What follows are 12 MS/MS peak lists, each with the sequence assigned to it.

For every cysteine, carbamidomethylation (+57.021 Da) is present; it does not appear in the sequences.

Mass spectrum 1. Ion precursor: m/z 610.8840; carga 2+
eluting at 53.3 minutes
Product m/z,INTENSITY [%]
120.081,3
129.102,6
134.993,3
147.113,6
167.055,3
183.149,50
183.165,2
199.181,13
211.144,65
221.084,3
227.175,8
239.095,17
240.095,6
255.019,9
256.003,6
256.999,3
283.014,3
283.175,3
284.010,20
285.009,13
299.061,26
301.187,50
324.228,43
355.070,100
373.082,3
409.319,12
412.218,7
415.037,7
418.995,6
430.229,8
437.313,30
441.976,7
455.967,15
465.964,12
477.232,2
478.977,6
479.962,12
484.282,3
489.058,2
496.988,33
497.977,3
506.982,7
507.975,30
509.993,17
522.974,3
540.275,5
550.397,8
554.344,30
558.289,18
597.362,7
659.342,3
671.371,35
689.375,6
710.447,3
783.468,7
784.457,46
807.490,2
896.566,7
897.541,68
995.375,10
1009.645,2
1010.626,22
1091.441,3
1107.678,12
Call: IPILLIQQ[+0.9840]PGK
Conf.: 95%
Runners-up: none close
Chemical formula: C58H101N13O15
Bond coverage: 9 of 10
Residues whose order the peaks leave open: P9-G10
Ion assignments: 897.541 y8; 211.144 b2; 301.187 y3; 183.149 a2; 784.457 y7; 324.228 b3; 671.371 y6; 554.344 y10^2; 437.313 b4; 1010.626 y9; 558.289 y5; 199.181 IL-CO internal; 1107.678 y10; 409.319 a4; 550.397 b5; 227.175 IL internal; 430.229 y4; 412.218 y4-H2O; 147.113 y1; 129.102 y1-H2O; 283.175 y3-H2O

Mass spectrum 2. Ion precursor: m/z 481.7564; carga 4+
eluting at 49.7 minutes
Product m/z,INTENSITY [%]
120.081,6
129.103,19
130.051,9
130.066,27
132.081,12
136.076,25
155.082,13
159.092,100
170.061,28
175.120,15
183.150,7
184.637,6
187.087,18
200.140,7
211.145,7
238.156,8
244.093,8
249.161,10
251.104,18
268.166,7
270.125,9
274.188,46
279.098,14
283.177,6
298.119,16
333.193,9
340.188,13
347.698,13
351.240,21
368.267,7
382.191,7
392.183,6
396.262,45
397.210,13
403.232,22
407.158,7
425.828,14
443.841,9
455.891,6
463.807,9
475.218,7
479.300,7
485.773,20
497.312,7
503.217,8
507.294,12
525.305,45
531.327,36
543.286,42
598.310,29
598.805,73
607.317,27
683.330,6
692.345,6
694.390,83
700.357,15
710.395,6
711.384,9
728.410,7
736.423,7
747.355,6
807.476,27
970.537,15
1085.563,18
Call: KGPLEWQDYIYKEVR
Conf.: 99%
Runners-up: none close
Chemical formula: C90H134N22O25
Bond coverage: 12 of 14
Residues whose order the peaks leave open: K1-P3
Ion assignments: 159.092 immonium W; 694.390 y5; 598.805 y9-NH3^2; 274.188 y2; 396.262 b4; 525.305 b5; 543.286 y8^2; 531.327 y4; 598.310 y9-H2O^2; 607.317 y9^2; 807.476 y6; 136.076 immonium Y; 403.232 y3; 485.773 y7^2; 251.104 DY-CO internal; 1085.563 y8; 970.537 y7; 175.120 y1; 700.357 y10^2; 279.098 DY internal; 155.082 GP internal; 397.210 GPLE internal; 340.188 PLE internal; 347.698 y5^2; 507.294 b5-H2O; 711.384 b6; 244.093 QD internal; 268.166 GPL internal; 497.312 a5; 407.158 QDY internal; 183.150 PL-CO internal; 368.267 a4; 211.145 PL internal; 283.177 b3; 392.183 DYI internal

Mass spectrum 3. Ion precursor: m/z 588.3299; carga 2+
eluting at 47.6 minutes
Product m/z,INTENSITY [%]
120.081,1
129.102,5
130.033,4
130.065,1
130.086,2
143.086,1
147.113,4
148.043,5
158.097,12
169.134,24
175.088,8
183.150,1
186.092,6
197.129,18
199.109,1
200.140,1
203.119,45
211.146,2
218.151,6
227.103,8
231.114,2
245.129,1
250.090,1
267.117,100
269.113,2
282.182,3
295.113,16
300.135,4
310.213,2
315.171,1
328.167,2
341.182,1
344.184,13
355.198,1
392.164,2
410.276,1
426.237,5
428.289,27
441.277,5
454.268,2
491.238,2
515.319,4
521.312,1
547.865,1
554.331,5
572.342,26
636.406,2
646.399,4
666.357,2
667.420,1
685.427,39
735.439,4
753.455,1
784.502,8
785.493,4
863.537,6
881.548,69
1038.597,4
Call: M[+15.9949]FPVIGSPLAK
Conf.: 99%
Runners-up: none close
Chemical formula: C55H90N12O14S
Bond coverage: 8 of 10
Residues whose order the peaks leave open: M1-F2, P8-L9
Ion assignments: 267.117 a2; 881.548 y9; 685.427 y7; 428.289 y4; 572.342 y6; 169.134 PV-CO internal; 197.129 PV internal; 295.113 b2; 784.502 y8; 218.151 y2; 863.537 y9-H2O; 554.331 y6-H2O; 441.277 y9^2; 129.102 y1-H2O; 515.319 y5; 147.113 y1; 282.182 PLA internal; 130.086 y1-NH3; 231.114 b2-CH4SO; 310.213 PVI internal; 328.167 b3-CH4SO; 454.268 PVIGS internal; 211.146 PL internal; 491.238 b4; 392.164 b3; 200.140 y2-H2O; 410.276 y4-H2O; 667.420 y7-H2O; 183.150 PL-CO internal; 355.198 IGSP internal; 245.129 FP internal; 120.081 immonium F

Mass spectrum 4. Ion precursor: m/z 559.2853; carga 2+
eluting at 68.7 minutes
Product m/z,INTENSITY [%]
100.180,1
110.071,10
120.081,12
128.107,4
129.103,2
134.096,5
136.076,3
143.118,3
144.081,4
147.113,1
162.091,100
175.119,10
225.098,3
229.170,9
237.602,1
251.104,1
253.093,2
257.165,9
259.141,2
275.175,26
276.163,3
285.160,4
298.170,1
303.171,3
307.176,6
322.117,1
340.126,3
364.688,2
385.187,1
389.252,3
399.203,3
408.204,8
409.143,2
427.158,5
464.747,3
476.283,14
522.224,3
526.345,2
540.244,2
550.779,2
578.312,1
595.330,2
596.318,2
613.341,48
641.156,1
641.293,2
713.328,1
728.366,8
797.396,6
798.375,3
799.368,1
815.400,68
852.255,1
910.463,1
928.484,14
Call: [+42.0106]-FISDHSITR
Conf.: 99%
Runners-up: none close
Chemical formula: C49H76N14O16
Bond coverage: 7 of 8
Residues whose order the peaks leave open: I7-T8
Ion assignments: 162.091 a1; 815.400 y7; 613.341 y5; 275.175 a2; 476.283 y4; 928.484 y8; 120.081 immonium F; 110.071 immonium H; 175.119 y1; 728.366 y6; 408.204 y7^2; 797.396 y7-H2O; 307.176 y5^2; 427.158 SDHS internal; 285.160 b2-H2O; 340.126 SDH internal; 798.375 y7-NH3; 389.252 y3; 464.747 y8^2; 225.098 HS internal; 303.171 b2; 399.203 y7-H2O^2; 596.318 y5-NH3; 253.093 DH internal; 259.141 y2-NH3; 364.688 y6^2; 595.330 y5-H2O; 322.117 SDH-H2O internal; 298.170 y5-H2O^2

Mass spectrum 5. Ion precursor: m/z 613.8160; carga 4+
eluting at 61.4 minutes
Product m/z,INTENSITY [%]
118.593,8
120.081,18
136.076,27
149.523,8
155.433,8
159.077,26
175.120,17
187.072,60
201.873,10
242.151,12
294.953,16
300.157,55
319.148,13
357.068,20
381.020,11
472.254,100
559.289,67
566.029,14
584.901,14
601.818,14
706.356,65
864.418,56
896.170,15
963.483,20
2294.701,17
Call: DALVSTDAALQQLYVSAFSPAER
Conf.: 90%
Runners-up: none close
Chemical formula: C108H170N28O37
Bond coverage: 7 of 22
Residues whose order the peaks leave open: D1-A2, V4-V15, S16-A17, P20-E22
Ion assignments: 472.254 y4; 559.289 y5; 706.356 y6; 187.072 b2; 864.418 y8; 300.157 b3; 136.076 immonium Y; 159.077 a2; 120.081 immonium F; 175.120 y1; 242.151 LQ internal

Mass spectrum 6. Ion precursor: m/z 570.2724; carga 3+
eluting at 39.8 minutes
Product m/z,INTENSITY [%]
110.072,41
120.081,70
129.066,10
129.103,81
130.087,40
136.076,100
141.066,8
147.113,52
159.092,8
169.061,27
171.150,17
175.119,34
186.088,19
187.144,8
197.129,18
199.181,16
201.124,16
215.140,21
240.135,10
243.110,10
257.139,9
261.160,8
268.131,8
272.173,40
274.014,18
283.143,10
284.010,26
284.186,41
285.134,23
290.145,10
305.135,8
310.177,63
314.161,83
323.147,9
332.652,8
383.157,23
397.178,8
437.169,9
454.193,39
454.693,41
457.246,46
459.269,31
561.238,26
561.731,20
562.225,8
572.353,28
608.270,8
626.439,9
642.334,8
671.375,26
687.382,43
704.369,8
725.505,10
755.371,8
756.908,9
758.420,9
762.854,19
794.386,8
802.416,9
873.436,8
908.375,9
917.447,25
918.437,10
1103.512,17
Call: GQHFHGQN[+0.9840]MTIFYK
Conf.: 95%
Runners-up: none close
Chemical formula: C78H109N21O21S
Bond coverage: 9 of 13
Residues whose order the peaks leave open: G1-Q2, F4-G6, T10-I11
Ion assignments: 136.076 immonium Y; 129.103 y1-H2O; 120.081 immonium F; 310.177 y2; 147.113 y1; 457.246 y3; 110.072 immonium H; 454.693 b8^2 iso1; 130.087 y1-NH3; 454.193 b8^2; 169.061 b2-NH3; 561.238 b10-H2O^2; 671.375 y5; 917.447 y7; 285.134 HF internal; 215.140 TI internal; 561.731 b10-NH3^2; 186.088 b2; 197.129 TI-H2O internal; 802.416 y6; 257.139 HF-CO internal; 323.147 b3; 261.160 IF internal; 187.144 TI-CO internal; 305.135 b3-H2O; 332.652 b6^2

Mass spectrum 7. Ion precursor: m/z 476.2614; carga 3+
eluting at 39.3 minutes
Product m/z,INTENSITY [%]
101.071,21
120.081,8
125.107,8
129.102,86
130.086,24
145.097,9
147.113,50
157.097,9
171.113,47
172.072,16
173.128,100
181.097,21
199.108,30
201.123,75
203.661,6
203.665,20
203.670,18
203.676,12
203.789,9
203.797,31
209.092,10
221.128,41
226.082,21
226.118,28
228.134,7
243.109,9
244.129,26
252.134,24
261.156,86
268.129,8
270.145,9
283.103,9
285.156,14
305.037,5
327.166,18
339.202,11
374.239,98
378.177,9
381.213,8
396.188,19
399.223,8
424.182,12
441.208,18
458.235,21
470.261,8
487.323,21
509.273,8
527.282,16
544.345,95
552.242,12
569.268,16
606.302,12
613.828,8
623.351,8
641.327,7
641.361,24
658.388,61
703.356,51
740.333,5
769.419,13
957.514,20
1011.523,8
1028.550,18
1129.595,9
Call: ISPTAGNQNGLLNK
Conf.: 99%
Runners-up: none close
Chemical formula: C60H103N19O21
Bond coverage: 12 of 13
Residues whose order the peaks leave open: I1-S2
Ion assignments: 173.128 a2; 374.239 y3; 544.345 y5; 129.102 y1-H2O; 261.156 y2; 201.123 b2; 658.388 y6; 147.113 y1; 171.113 GL internal; 199.108 PT internal; 244.129 y2-NH3; 130.086 y1-NH3; 252.134 PTA-H2O internal; 641.361 y6-NH3; 181.097 PT-H2O internal; 101.071 immonium Q; 487.323 y4; 957.514 y9; 441.208 PTAGN internal; 327.166 PTAG internal; 1028.550 y10; 172.072 GN internal; 527.282 b6; 569.268 PTAGNQ internal; 285.156 NGL internal; 769.419 y7-NH3; 270.145 PTA internal; 1129.595 y11; 243.109 NQ internal; 399.223 b4; 381.213 b4-H2O; 613.828 y12^2; 1011.523 y10-NH3; 470.261 b5; 509.273 b6-H2O; 228.134 LN internal; 641.327 b7

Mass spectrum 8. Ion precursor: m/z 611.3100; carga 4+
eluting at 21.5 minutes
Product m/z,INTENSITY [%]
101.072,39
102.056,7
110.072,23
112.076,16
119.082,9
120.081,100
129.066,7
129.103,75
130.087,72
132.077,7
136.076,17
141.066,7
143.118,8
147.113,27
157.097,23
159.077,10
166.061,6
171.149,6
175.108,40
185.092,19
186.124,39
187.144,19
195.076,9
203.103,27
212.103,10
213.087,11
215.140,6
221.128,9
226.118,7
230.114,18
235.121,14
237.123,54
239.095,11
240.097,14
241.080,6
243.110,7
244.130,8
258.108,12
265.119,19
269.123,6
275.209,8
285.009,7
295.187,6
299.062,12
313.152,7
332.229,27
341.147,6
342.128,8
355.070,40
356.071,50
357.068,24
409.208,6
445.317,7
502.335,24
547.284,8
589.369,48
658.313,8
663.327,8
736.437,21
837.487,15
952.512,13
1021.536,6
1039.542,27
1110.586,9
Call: TTQETIDKTANQASDTFSGIGKK selected as M+1
Conf.: 90%
Runners-up: none close
Chemical formula: C102H169N29O40
Bond coverage: 12 of 22
Residues whose order the peaks leave open: Q3-Q12
Ion assignments: 120.081 immonium F; 129.103 y1-H2O; 130.087 y1-NH3; 589.369 y6; 175.108 a2; 101.072 immonium Q; 186.124 GK internal; 1039.542 y10; 203.103 b2; 332.229 y3; 147.113 y1; 502.335 y5; 736.437 y7; 185.092 b2-H2O; 187.144 TI-CO internal; 230.114 TQ internal; 837.487 y8; 240.097 QE-H2O internal; 952.512 y9; 258.108 QE internal; 159.077 AS internal; 212.103 TQ-H2O internal; 1110.586 y11; 244.130 DK internal; 275.209 y2; 547.284 y11-NH3^2; 243.110 NQ internal; 141.066 AS-H2O internal; 313.152 b3-H2O; 445.317 y4; 102.056 immonium E; 215.140 TI internal; 1021.536 y10-H2O; 295.187 y6^2

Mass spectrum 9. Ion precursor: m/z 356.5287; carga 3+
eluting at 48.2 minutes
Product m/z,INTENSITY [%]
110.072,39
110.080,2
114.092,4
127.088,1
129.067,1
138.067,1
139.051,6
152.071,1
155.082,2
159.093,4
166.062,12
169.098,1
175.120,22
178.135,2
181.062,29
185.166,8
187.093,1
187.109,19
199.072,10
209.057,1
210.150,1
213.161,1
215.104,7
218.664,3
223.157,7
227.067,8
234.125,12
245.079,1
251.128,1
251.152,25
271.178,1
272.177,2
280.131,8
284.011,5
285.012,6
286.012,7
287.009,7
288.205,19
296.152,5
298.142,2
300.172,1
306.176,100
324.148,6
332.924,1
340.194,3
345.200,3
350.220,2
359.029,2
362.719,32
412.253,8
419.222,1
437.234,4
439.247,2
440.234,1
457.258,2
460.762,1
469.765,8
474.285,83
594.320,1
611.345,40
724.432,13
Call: EDVLHWLR
Conf.: 99%
Runners-up: none close
Chemical formula: C49H74N14O13
Bond coverage: 7 of 7
Residues whose order the peaks leave open: none
Ion assignments: 306.176 y4^2; 474.285 y3; 611.345 y4; 110.072 immonium H; 362.719 y5^2; 251.152 LH internal; 175.120 y1; 288.205 y2; 187.109 DV-CO internal; 724.432 y5; 185.166 VL-CO internal; 227.067 b2-H2O; 412.253 y6^2; 469.765 y7^2; 215.104 DV internal; 223.157 LH-CO internal; 324.148 HW internal; 296.152 HW-CO internal; 159.093 immonium W; 437.234 LHW internal; 350.220 VLH internal; 457.258 y3-NH3; 272.177 WL-CO internal; 271.178 y2-NH3; 300.172 WL internal; 460.762 y7-H2O^2; 213.161 VL internal; 594.320 y4-NH3; 245.079 b2

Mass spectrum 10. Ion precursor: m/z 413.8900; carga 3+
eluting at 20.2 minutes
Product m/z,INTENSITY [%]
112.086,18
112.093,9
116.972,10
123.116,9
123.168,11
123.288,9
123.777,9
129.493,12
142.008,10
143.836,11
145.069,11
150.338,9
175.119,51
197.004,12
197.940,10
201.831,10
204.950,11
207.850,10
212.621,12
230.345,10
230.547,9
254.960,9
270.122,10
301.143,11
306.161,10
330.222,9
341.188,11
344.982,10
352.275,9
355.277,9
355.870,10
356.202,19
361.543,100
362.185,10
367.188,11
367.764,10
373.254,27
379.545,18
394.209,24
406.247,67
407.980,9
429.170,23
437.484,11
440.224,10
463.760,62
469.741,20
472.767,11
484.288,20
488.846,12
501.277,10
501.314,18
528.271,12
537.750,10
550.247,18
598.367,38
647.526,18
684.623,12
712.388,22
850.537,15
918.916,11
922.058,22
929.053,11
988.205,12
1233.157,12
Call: [+42.0106]-DRDGRPQVVR
Conf.: 99%
Runners-up: none close
Chemical formula: C50H86N20O17
Bond coverage: 7 of 9
Residues whose order the peaks leave open: G4-R5
Ion assignments: 361.543 y9^3; 406.247 y7^2; 463.760 y8^2; 175.119 y1; 598.367 y5; 373.254 y3; 429.170 b3; 484.288 y4-NH3; 112.086 immonium R-NH3; 501.314 y4

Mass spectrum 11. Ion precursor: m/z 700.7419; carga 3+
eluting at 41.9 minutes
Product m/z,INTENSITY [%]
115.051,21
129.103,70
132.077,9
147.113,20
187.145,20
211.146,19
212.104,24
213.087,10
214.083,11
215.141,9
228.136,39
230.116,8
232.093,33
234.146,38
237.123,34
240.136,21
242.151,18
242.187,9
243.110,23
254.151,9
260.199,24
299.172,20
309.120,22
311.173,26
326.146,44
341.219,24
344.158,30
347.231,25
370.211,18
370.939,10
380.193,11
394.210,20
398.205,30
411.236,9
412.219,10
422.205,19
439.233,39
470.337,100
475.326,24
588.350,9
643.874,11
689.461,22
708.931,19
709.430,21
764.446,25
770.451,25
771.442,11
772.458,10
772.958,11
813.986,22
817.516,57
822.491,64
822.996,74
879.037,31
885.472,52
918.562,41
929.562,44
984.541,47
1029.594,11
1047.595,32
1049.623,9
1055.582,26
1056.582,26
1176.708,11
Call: GGQTIVQLQKETGATIKLSK
Conf.: 99%
Runners-up: none close
Chemical formula: C91H162N26O30
Bond coverage: 15 of 19
Residues whose order the peaks leave open: L8-Q9, G13-A14, T15-I16
Ion assignments: 822.996 y15^2 iso1; 129.103 y1-H2O; 822.491 y15^2; 817.516 y8; 326.146 b4-H2O; 929.562 y17^2; 918.562 y9; 439.233 b5-H2O; 234.146 y2; 1047.595 y10; 879.037 y16^2; 344.158 b4; 347.231 y3; 764.446 y14-NH3^2; 475.326 y4; 212.104 TGA-H2O internal; 341.219 IVQ internal; 243.110 b3; 689.461 y6; 813.986 y15-NH3^2; 115.051 b2; 709.430 y13^2 iso1; 147.113 y1; 708.931 y13^2; 370.211 QLQ internal; 1029.594 y10-H2O; 643.874 y12-NH3^2; 772.958 y14^2; 588.350 y11^2; 230.116 TGA internal

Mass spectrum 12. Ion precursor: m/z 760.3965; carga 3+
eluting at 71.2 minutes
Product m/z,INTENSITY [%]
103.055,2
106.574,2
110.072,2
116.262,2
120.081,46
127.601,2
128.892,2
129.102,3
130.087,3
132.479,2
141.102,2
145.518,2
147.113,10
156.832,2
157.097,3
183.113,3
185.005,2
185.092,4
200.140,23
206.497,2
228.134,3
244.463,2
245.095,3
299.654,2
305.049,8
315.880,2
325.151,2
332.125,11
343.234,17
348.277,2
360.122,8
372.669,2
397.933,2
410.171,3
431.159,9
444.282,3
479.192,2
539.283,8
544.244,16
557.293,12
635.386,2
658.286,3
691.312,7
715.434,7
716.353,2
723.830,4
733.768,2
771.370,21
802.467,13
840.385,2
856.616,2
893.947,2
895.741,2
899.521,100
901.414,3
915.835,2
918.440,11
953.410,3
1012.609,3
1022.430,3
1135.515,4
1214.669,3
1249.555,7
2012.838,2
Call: NLPM[+15.9949]DAIFFDSIPSGTLTPVK
Conf.: 99%
Runners-up: none close
Chemical formula: C104H163N23O32S
Bond coverage: 12 of 20
Residues whose order the peaks leave open: N1-L2, P3-A6, D10-S11, G15-L17, P19-V20
Ion assignments: 899.521 y9; 120.081 immonium F; 200.140 a2; 771.370 b7; 343.234 y3; 544.244 PM[+15.9949]DAI internal; 802.467 y8; 557.293 PSGTLT internal; 918.440 b8; 147.113 y1; 431.159 PM[+15.9949]DA internal; 360.122 PM[+15.9949]D internal; 691.312 PM[+15.9949]DAIF internal; 1249.555 b11-H2O; 715.434 y7; 185.092 PS internal; 901.414 b8-NH3; 130.087 y1-NH3; 410.171 FFD internal; 228.134 b2; 658.286 b6; 1214.669 y12; 444.282 y4; 129.102 y1-H2O; 157.097 PS-CO internal; 245.095 PM[+15.9949] internal; 1012.609 y10

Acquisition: organism=Homo sapiens. Peptides were produced with trypsin as the protease. Fragmentation technique: HCD.